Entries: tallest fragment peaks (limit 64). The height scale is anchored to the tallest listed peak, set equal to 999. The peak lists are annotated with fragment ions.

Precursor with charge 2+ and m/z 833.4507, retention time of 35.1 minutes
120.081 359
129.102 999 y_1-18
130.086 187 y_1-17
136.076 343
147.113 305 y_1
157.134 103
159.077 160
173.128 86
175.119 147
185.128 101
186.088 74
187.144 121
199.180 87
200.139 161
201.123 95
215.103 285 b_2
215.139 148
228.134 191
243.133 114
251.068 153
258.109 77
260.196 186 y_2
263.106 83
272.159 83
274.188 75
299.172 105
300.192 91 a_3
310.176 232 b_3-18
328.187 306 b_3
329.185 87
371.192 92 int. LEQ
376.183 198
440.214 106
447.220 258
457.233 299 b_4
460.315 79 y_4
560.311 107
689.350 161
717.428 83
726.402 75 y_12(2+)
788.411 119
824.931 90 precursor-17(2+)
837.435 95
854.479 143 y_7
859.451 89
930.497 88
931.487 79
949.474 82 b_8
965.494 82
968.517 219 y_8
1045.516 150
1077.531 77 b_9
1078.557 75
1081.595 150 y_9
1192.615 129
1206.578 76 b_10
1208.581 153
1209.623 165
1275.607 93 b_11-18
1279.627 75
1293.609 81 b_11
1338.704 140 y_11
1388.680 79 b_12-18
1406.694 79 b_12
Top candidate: [+42.0106]-ATLEQLNHQESLLK, good, 90%
Bond coverage: 12 of 13 | Protein: Calponin-homology (CH) domain-containing protein (pdam_00019511, A0A3M6TSF4) | Location: 2-15 | Residues the ladder does not order: A1-T2

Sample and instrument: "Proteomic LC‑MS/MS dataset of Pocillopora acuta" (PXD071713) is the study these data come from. The sample analysed here came from Pocillopora acuta. Recorded for this sample: material: whole larvae (pool of 10); time: planula larva. Proteins were digested with trypsin. For these measurements the instrument was Q Exactive HF and fragmentation was done by HCD.